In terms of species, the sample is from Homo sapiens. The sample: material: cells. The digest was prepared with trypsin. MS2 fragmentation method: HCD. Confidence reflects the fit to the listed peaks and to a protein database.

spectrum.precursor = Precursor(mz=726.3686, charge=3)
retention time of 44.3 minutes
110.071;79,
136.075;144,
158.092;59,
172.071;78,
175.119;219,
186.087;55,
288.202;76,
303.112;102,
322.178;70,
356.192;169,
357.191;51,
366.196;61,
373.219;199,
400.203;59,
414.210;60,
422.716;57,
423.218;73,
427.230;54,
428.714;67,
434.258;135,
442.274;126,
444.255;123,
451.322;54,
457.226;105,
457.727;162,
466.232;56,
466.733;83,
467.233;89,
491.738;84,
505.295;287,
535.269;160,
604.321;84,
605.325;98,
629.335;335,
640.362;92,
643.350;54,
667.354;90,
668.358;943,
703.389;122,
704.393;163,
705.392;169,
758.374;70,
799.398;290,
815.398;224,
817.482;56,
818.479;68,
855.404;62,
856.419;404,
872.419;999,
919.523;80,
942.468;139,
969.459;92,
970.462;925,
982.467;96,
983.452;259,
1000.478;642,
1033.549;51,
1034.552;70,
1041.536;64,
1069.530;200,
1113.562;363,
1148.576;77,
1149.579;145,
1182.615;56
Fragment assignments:
y1 +R	175.119
y5	604.321
y6 +V	703.389
b1 +[+304.2071]-H	442.274
b3 +SN	643.350
b3^2	322.178
b5^2 +SN	422.716
b6^2 +S	466.232
y1-NH3	158.092
b6-H2O^2	457.226
Imm-H	110.071
Match: [+304.2071]-HSNSNSVDDTIVALNMR (confidence 90%)
Mods: a TMTpro tag on the N-terminus
Chemical formula: C83[13C]7H150N26[15N]2O32S
Calculated mass: 2176.0867 Da
Share of listed intensity explained: 10%
Measured neutral mass: 2176.084 Da
Order not fixed by the main ion series: S2-N3, S4-N5, V7-I11, A13-M16